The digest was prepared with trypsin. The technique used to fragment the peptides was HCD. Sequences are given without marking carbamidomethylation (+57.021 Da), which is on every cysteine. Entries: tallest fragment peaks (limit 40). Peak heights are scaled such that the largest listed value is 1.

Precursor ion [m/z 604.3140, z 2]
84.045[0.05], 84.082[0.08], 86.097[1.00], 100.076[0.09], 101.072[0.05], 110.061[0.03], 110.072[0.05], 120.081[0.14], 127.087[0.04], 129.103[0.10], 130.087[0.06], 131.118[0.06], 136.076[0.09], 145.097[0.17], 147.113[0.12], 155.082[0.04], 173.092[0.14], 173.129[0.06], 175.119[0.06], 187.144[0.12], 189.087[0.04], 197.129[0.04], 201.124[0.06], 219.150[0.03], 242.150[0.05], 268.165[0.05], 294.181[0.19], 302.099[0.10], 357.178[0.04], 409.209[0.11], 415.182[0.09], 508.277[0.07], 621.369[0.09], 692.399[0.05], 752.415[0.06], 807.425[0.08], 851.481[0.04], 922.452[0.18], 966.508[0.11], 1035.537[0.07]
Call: ATIDDALVDFK - confident, 99%
PTMs: none; Chemical formula: C54H86N12O19; Calculated mass: 1206.6132 Da; Mass error: +0.2 ppm; Intensity explained: 69%; Backbone bonds with an ion: 8 of 10; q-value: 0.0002; Neutral mass: 1206.613 Da; Order not shown by the fragments: A1-T2, A6-L7
Assigned peaks:
84.082	imm(K-NH3)
86.097	imm(L/I)
120.081	imm(F)
129.103	y1-H2O+
130.087	y1-NH3+
145.097	a2+
147.113	y1+
155.082	b2-H2O+
173.092	b2+
268.165	b3-H2O+
294.181	y2+
302.099	DDA internal
409.209	y3+
415.182	IDDA internal
508.277	y4+
692.399	y6+
807.425	y7+
922.452	y8+
1035.537	y9+